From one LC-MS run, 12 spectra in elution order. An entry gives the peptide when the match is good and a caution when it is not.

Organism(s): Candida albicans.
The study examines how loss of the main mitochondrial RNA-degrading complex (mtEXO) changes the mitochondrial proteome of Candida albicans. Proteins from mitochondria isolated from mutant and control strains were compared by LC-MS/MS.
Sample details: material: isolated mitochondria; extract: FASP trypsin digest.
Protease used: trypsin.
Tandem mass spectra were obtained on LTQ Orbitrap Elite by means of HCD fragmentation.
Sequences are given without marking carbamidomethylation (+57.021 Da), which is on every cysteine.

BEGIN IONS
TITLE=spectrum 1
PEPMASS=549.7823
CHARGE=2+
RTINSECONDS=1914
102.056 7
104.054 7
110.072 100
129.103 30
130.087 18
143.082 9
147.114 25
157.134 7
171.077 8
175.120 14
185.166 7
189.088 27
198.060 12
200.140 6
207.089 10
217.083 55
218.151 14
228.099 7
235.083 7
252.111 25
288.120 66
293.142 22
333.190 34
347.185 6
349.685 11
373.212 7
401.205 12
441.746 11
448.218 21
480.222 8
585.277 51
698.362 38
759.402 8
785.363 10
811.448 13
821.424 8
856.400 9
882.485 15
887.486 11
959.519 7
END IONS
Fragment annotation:
* 175.12 = y1+ +R
* 333.19 = y3+ +TG
* 448.22 = y4+ +D
* 585.28 = y5+ +H
* 293.14 = y5++
* 698.36 = y6+ +L
* 349.69 = y6++
* 811.45 = y7+ +L
* 882.49 = y8+ +A
* 441.75 = y8++
* 217.08 = b2+ +SE
* 288.12 = b3+ +A
* 401.21 = b4+ +L
* 189.09 = a2+
* 373.21 = a4+
* 102.06 = immonium E
* 110.07 = immonium H
Peptide matches:
  SEALLHDTGR: almost certain
Modified residues: none
Bonds covered: 7 of 9

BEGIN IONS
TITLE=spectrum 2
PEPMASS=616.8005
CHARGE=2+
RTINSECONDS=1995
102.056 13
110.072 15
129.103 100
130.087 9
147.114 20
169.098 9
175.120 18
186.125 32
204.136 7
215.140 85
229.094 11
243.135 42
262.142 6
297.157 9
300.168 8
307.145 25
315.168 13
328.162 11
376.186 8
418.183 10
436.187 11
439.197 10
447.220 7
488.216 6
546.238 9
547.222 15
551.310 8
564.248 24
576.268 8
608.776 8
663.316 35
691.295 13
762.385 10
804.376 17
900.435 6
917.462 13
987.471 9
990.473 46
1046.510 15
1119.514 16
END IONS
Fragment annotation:
* 147.11 = y1+ +K
* 307.15 = y2+ +C
* 436.19 = y3+ +E
* 564.25 = y4+ +Q
* 663.32 = y5+ +V
* 762.39 = y6+ +V
* 990.47 = y9+ +GGN
* 1119.51 = y10+ +E
* 243.14 = b2+ +IE
* 129.10 = y1-H2O+
* 130.09 = y1-NH3+
* 546.24 = y4-H2O+
* 547.22 = y4-NH3+
* 215.14 = a2+
* 229.09 = int(GGN)
* 328.16 = int(GGNV)
* 102.06 = immonium E
Peptide matches:
  IEGGNVVQECK: highly likely
Modified residues: only the fixed ones
Bonds covered: 8 of 10
Likely interfering peptide: GKELLDEANDK/2 at m/z 616.31, with b2+ 186.13, y2+ 262.14, b3+ 315.17, y3+ 376.19, y4+ 447.22, y5+ 576.27, y6+ 691.30, y7+ 804.38, y8+ 917.46, y9+ 1046.51

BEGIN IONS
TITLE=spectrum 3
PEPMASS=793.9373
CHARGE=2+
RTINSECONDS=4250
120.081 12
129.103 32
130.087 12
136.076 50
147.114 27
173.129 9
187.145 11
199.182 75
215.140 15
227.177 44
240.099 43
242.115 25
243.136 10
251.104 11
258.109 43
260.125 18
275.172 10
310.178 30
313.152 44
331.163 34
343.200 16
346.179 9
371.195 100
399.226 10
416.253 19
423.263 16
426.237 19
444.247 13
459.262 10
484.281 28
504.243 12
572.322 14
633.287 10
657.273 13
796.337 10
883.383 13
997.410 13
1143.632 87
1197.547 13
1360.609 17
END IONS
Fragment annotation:
* 147.11 = y1+ +K
* 1143.63 = y10+
* 572.32 = y10++
* 260.13 = b3+ +TGT
* 331.16 = b4+ +A
* 444.25 = b5+ +L
* 129.10 = y1-H2O+
* 130.09 = y1-NH3+
* 242.12 = b3-H2O+
* 313.15 = b4-H2O+
* 426.24 = b5-H2O+
* 416.25 = a5+
* 343.20 = int(GTAL)
* 657.27 = int(PDETVD)
Peptide matches:
  TGTALPDETVDVLKK: highly likely
Modified residues: none
Bonds covered: 4 of 14
Likely interfering peptide: IIYSLNSYENDQK/2 at m/z 793.89, with b2+ 227.18, y2+ 275.17, y4+ 504.24, y5+ 633.29, y7+ 883.38, y10+ 1197.55, y11+ 1360.61

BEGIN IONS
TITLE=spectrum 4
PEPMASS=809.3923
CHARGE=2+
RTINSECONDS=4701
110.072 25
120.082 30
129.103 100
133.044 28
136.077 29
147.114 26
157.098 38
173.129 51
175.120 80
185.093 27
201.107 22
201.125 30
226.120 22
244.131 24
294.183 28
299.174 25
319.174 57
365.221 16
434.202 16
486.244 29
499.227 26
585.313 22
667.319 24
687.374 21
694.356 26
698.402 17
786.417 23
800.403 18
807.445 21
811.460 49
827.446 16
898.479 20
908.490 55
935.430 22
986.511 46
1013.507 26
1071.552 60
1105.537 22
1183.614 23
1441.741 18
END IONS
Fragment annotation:
* 147.11 = y1+ +K
* 935.43 = y8+
* 1105.54 = y10+ +GI
* 667.32 = y12++ +PM
* 129.10 = y1-H2O+
* 201.13 = y2-NH3+
* 133.04 = immonium C(cam)
Peptide matches:
  NGIPMGITNENVCAK: highly likely
Modified residues: only the fixed ones
Bonds covered: 4 of 14

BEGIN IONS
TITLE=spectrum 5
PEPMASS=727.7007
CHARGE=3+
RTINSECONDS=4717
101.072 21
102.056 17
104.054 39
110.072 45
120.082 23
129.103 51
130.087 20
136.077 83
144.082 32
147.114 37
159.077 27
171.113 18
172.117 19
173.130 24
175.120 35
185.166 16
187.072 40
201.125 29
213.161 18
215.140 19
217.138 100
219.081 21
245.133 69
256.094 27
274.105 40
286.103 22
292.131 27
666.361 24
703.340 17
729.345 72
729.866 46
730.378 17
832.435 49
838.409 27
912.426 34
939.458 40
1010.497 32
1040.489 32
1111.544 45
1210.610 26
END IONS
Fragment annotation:
* 147.11 = y1+ +K
* 832.44 = y14++
* 187.07 = b2+ +GE
* 274.11 = b3+ +S
* 129.10 = y1-H2O+
* 130.09 = y1-NH3+
* 256.09 = b3-H2O+
* 939.46 = b9-H2O+
* 159.08 = a2+
* 101.07 = immonium Q
* 102.06 = immonium E
* 104.05 = immonium M
* 110.07 = immonium H
* 136.08 = immonium Y
Peptide matches:
  GESMLPTLQNQHDYVHALK: about even

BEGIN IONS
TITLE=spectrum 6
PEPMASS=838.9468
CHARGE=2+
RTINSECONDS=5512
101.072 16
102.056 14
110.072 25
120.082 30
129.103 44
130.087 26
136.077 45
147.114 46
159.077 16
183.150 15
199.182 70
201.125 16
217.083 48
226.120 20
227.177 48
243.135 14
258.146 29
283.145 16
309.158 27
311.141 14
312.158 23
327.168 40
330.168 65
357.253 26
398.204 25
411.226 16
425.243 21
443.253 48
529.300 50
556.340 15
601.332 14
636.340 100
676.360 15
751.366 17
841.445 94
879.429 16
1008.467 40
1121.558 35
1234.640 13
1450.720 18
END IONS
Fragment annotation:
* 147.11 = y1+ +K
* 411.23 = y3+ +TY
* 636.34 = y5+ +PQ
* 751.37 = y6+ +D
* 879.43 = y7+ +Q
* 1008.47 = y8+ +E
* 1121.56 = y9+ +I
* 1234.64 = y10+ +L
* 1450.72 = y12+ +SE
* 227.18 = b2+ +IL
* 443.25 = b4+ +SE
* 556.34 = b5+ +L
* 129.10 = y1-H2O+
* 130.09 = y1-NH3+
* 425.24 = b4-H2O+
* 199.18 = a2+
* 201.13 = int(LS)
* 217.08 = int(SE)
* 226.12 = int(PQ)
* 243.14 = int(EL)
* 309.16 = int(PQT-H2O)
* 312.16 = int(LSE-H2O)
* 327.17 = int(PQT)
* 330.17 = int(LSE)
* 101.07 = immonium Q
* 102.06 = immonium E
* 136.08 = immonium Y
Peptide matches:
  ILSELIEQDPQTYK: almost certain
Modified residues: none
Bonds covered: 9 of 13

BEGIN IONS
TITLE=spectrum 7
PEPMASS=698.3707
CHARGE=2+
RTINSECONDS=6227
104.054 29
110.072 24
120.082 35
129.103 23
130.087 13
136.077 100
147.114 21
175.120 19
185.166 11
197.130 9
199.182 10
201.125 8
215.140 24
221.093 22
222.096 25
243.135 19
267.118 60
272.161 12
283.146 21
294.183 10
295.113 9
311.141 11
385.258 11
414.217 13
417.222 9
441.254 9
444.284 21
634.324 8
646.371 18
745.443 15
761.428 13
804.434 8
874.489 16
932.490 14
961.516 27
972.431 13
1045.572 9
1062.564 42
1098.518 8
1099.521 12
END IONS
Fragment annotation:
* 175.12 = y1+ +R
* 385.26 = y3+ +PI
* 646.37 = y5+ +FN
* 745.44 = y6+ +V
* 874.49 = y7+ +E
* 961.52 = y8+ +S
* 1062.56 = y9+ +T
* 221.09 = b2+ +YG
* 197.13 = int(IT-H2O)
* 215.14 = int(IT)
* 272.16 = int(GIT)
* 120.08 = immonium F
* 136.08 = immonium Y
Peptide matches:
  YGITSEVFNPIR: almost certain
Modified residues: none
Bonds covered: 8 of 11

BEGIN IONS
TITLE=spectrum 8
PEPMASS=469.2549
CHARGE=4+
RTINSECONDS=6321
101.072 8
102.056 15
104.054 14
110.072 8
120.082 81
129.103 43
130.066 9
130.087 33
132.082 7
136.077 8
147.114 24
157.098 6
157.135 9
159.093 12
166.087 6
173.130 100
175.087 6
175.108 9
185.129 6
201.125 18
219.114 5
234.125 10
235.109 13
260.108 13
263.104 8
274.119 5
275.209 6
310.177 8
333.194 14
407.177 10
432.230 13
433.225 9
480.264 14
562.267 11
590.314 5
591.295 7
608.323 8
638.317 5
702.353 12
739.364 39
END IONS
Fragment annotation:
* 147.11 = y1+ +K
* 275.21 = y2+ +K
* 129.10 = y1-H2O+
* 130.09 = y1-NH3+
* 175.11 = a2+
* 101.07 = immonium Q
* 102.06 = immonium E
Peptide matches:
  TTQGDDALKELENALKK: about even

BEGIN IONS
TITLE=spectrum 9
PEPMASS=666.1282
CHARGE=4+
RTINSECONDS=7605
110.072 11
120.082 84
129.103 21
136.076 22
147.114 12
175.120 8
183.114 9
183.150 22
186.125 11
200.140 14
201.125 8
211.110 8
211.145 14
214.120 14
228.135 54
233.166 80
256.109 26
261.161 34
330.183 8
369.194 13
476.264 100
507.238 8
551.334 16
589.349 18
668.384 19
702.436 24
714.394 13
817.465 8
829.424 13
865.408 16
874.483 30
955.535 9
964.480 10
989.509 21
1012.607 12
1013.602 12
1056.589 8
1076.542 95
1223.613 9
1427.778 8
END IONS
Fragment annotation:
* 147.11 = y1+ +K
* 551.33 = y5+
* 714.39 = y6+ +Y
* 829.42 = y7+ +D
* 1427.78 = y12+
* 955.54 = y17++
* 228.14 = b2+ +IN
* 129.10 = y1-H2O+
* 211.11 = b2-NH3+
* 200.14 = a2+
* 110.07 = immonium H
* 120.08 = immonium F
* 136.08 = immonium Y
Peptide matches:
  INLPISNPSIGKPFQLIDYPGHLK: highly likely
Modified residues: none
Bonds covered: 7 of 23

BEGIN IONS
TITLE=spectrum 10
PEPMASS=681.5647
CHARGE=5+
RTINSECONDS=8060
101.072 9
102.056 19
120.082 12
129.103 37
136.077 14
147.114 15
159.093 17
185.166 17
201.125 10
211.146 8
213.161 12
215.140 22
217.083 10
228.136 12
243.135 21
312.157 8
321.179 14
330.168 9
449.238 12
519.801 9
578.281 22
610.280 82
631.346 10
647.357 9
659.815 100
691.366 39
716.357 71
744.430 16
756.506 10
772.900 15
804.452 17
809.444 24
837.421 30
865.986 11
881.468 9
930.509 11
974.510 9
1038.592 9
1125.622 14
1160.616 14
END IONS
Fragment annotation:
* 147.11 = y1+ +K
* 321.18 = y3+ +SS
* 449.24 = y4+ +Q
* 578.28 = y5+ +E
* 691.37 = y6+ +L
* 804.45 = y7+ +L
* 1160.62 = y10+ +DQL
* 809.44 = y14++
* 865.99 = y15++ +I
* 930.51 = y16++ +E
* 228.14 = b2+ +VQ
* 610.28 = b11++
* 659.82 = b12++ +V
* 716.36 = b13++ +L
* 772.90 = b14++ +I
* 837.42 = b15++ +E
* 129.10 = y1-H2O+
* 185.17 = int(VL-CO)
* 201.13 = int(IS)
* 213.16 = int(VL)
* 215.14 = int(IE-CO)
* 217.08 = int(SE)
* 243.14 = int(IE)
* 312.16 = int(PDV)
* 330.17 = int(EIS)
* 101.07 = immonium Q
* 102.06 = immonium E
Peptide matches:
  VQAHGDRENPDVLIEISEIKDQLLLEQSSK: highly likely
Modified residues: none
Bonds covered: 14 of 29

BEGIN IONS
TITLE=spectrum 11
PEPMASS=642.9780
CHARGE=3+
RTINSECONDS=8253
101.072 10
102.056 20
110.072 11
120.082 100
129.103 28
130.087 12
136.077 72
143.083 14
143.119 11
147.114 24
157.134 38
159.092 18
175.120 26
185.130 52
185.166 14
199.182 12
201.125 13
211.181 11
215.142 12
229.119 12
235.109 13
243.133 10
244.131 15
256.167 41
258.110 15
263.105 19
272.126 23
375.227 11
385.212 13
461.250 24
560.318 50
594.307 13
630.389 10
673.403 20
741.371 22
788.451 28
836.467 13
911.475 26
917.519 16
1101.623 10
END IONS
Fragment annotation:
* 175.12 = y1+ +R
* 461.25 = y4+ +ANT
* 560.32 = y5+ +V
* 673.40 = y6+ +I
* 836.47 = y7+ +Y
* 229.12 = b2+ +LD
* 201.13 = a2+
* 102.06 = immonium E
* 120.08 = immonium F
* 136.08 = immonium Y
Peptide matches:
  LDENDFDLEYIVANTR: highly likely
Modified residues: none
Bonds covered: 6 of 15
Likely interfering peptide: IAALESAGVVVEK/2 at m/z 643.38, with y1+ 147.11, b2+ 185.13, b3+ 256.17, y3+ 375.23, y6+ 630.39, y8+ 788.45, y11+ 1101.62

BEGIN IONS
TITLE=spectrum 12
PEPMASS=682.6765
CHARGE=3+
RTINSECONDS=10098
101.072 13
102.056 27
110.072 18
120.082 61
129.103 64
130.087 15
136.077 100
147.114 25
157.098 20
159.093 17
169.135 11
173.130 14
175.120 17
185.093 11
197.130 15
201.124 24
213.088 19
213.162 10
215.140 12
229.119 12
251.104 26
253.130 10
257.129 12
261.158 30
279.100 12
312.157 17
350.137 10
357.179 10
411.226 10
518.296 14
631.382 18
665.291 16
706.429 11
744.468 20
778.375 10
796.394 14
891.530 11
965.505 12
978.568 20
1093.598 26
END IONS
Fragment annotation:
* 147.11 = y1+ +K
* 261.16 = y2+ +N
* 796.39 = b7+
* 129.10 = y1-H2O+
* 130.09 = y1-NH3+
* 665.29 = b6-H2O+
* 778.38 = b7-H2O+
* 357.18 = int(IEN)
* 102.06 = immonium E
* 110.07 = immonium H
* 136.08 = immonium Y
Peptide matches:
  SHDLETLYEEIENLVNK: about even